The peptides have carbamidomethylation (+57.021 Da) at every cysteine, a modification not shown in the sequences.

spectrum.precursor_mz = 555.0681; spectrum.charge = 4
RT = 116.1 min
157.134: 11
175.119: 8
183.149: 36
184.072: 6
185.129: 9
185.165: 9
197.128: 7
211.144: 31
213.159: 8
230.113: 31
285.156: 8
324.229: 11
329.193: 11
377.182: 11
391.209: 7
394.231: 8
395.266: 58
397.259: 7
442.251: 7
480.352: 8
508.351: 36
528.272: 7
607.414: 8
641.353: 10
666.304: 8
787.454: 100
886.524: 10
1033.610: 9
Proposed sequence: PIIAIVNSFTQFVPGHVHLK
Posterior probability: 90%
Mods: none | Formula: C106H165N27O25 | Mass error: -1.7 ppm | Intensity explained: 90% | Cleavages seen: 9 of 19 | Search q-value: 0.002 | Precursor neutral mass: 2216.243 Da | Residues the ladder does not order: P1-I2, N7-Q11, P14-V17, H18-K20
Annotation: 397.259 -> y3, 787.454 -> y7, 394.231 -> y7^2+, 886.524 -> y8, 1033.610 -> y9, 211.144 -> b2, 324.229 -> b3, 395.266 -> b4, 508.351 -> b5, 607.414 -> b6, 183.149 -> a2, 480.352 -> a5, 157.134 -> internal-IA-CO, 185.129 -> internal-IA, 185.165 -> internal-IV-CO, 197.128 -> internal-VP, 213.159 -> internal-IV, 230.113 -> internal-TQ, 377.182 -> internal-FTQ, 391.209 -> internal-VPGH, 528.272 -> internal-PGHVH, 641.353 -> internal-PGHVHL

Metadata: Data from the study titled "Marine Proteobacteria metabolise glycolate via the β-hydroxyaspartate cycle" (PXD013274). Source species: Paracoccus denitrificans PD1222. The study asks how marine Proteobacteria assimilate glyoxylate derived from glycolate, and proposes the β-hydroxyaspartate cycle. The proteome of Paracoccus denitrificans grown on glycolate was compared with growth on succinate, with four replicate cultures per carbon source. Sample conditions: strain: PD1222; material: cells; time: mid-exponential phase; extract: SDS lysate, tryptic peptides (SP3). Proteins were cut into peptides with trypsin. Instrument = Q Exactive.